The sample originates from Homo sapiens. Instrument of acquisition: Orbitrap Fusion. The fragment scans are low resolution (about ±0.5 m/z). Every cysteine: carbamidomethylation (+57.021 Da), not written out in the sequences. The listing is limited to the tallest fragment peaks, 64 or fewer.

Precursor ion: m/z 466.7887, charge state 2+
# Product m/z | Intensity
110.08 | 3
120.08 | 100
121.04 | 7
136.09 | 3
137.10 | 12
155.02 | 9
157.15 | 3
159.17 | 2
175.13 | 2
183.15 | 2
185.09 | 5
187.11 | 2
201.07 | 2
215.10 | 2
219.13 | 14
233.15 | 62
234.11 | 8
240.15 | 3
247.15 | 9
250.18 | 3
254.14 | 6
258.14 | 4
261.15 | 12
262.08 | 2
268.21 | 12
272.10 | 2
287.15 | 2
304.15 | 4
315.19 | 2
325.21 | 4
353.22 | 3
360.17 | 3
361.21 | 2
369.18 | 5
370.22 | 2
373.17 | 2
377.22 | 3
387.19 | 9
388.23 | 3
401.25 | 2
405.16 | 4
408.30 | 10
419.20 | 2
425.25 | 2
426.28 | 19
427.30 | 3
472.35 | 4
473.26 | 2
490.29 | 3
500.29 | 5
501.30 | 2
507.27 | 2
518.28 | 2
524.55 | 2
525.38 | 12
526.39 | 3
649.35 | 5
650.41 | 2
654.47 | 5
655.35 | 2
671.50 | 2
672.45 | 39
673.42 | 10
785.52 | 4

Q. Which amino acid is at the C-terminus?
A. Lysine, i.e. K.

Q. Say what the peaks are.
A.
155.02  y1
268.21  y2
369.18  y3
426.28  y4
525.38  y5
672.45  y6
785.52  y7
261.15  b2
507.27  b4
137.10  y1-H2O
250.18  y2-H2O
654.47  y6-H2O
233.15  a2
408.30  b3 or y4-H2O
370.22  y3 isotope
427.30  y4 isotope
526.39  y5 isotope
673.42  y6 isotope

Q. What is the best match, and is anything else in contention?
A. FIFVGTLK(+8), probability 0.99